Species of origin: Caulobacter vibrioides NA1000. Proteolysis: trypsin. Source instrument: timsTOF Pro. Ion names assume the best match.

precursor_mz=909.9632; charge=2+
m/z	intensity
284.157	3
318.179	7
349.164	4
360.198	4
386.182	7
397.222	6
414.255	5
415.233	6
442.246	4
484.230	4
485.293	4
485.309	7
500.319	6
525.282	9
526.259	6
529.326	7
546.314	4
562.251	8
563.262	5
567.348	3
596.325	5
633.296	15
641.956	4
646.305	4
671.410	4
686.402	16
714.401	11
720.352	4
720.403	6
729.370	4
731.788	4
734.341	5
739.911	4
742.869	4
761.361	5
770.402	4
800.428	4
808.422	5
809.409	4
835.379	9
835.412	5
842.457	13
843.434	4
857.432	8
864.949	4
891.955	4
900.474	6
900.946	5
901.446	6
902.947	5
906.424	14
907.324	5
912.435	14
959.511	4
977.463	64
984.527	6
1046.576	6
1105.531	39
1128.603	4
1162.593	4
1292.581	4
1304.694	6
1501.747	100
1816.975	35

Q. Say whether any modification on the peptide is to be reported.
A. Nope.

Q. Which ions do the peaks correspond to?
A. 318.179 = b3 | 360.198 = y3 | 386.182 = WQA internal | 397.222 = b4-18 | 415.233 = b4 | 525.282 = PLWQ internal | 562.251 = y5 | 633.296 = y6 | 646.305 = y12^2 | 686.402 = a6 | 714.401 = b6 | 734.341 = y7 | 742.869 = y14-17^2 | 835.379 = y8 | 842.457 = b7 | 900.946 = precursor-18^2 | 901.446 = precursor-17^2 | 906.424 = y9 | 977.463 = y10 | 984.527 = b9 | 1105.531 = y11 | 1501.747 = y14

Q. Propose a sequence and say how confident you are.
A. FGLPLWQAATTASDANR (prob. 0.99)

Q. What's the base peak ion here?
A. m/z 1501.747 is labelled y14, which refers to the last 14 residues (PLWQAATTASDANR), charge 1+.

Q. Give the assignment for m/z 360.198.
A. Ion y3 is the peak at m/z 360.198: the last 3 residues (ANR), charge 1+.

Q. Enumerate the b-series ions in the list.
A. b3, b4, b6, b7 and b9.